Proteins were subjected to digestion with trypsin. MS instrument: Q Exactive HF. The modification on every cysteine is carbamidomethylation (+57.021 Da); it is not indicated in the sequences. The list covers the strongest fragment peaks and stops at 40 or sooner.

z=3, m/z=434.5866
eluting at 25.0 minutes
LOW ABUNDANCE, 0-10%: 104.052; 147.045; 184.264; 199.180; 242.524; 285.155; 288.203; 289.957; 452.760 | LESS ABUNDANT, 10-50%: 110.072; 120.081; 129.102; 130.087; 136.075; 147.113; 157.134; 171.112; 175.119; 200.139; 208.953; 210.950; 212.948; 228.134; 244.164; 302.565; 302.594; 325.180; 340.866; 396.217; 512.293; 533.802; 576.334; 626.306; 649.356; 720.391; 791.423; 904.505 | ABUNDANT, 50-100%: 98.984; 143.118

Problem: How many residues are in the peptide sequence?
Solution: 12 residues in total.

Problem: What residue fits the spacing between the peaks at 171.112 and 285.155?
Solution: Gap: 114.043 | Match: asparagine (N) | Residue mass: 114.043

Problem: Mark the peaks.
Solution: y1 +R 175.119; y2 +I 288.203; y4 +SH 512.293; y5 +H 649.356; y5^2 325.180; y6 +A 720.391; y7 +A 791.423; y7^2 396.217; y8 +I 904.505; y8^2 452.760; b2 +GL 171.112; b3 +N 285.155; a2 143.118; LN-CO internal 200.139; LN internal 228.134; imm H 110.072

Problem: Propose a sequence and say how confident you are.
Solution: GLNLIAAHSHIR
Confidence: confident

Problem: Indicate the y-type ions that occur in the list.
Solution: y1, y2, y4, y5, y6, y7 and y8.

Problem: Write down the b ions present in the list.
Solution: b2 and b3.

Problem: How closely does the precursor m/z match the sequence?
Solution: Expected m/z 434.5861; deviation +1.2 ppm.